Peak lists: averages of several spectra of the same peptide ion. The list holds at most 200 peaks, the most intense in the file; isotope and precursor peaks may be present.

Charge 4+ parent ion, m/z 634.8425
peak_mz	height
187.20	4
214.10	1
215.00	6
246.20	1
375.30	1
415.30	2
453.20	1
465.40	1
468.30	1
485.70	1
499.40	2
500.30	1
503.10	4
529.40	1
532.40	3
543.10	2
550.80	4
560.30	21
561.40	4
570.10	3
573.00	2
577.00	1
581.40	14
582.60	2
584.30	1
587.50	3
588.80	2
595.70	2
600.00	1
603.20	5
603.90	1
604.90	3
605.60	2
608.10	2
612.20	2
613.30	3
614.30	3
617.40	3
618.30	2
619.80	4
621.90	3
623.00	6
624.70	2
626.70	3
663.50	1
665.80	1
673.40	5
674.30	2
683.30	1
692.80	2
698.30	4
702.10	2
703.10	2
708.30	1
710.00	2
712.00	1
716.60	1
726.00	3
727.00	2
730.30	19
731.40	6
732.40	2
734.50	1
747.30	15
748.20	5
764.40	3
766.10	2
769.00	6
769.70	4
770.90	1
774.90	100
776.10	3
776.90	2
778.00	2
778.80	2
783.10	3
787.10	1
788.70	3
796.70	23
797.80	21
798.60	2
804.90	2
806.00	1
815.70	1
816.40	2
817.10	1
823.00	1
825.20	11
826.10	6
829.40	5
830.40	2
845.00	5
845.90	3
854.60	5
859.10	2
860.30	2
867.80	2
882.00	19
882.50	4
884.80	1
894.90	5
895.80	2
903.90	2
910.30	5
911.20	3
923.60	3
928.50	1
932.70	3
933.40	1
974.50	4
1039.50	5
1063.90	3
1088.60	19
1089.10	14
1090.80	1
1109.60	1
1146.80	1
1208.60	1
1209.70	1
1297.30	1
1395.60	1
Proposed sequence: TIPVPMVVGHEYVGEVVGIGQEVK (confidence 90%)
PTMs: none | Elemental formula: C115H186N28O34S | Explained intensity: 36% | Bonds covered: 7 of 23 | Taxon: Escherichia coli
Fragment matches:
- 503.10: y4
- 560.30: y5 +G
- 673.40: y6 +I
- 730.30: y7 +G
- 829.40: y8 +V
- 774.90: y22^3
- 215.00: b2 +TI
- 804.90: b15^2
- 854.60: b16^2 +V
- 932.70: b18^2 +VG
- 1039.50: y10-18
- 187.20: a2
- 561.40: y5 13C
- 674.30: y6 13C
- 731.40: y7 13C
- 830.40: y8 13C

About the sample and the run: The biological source of the sample is Escherichia coli. Fragmentation by CID. Fragment m/z values are accurate only to about 0.5.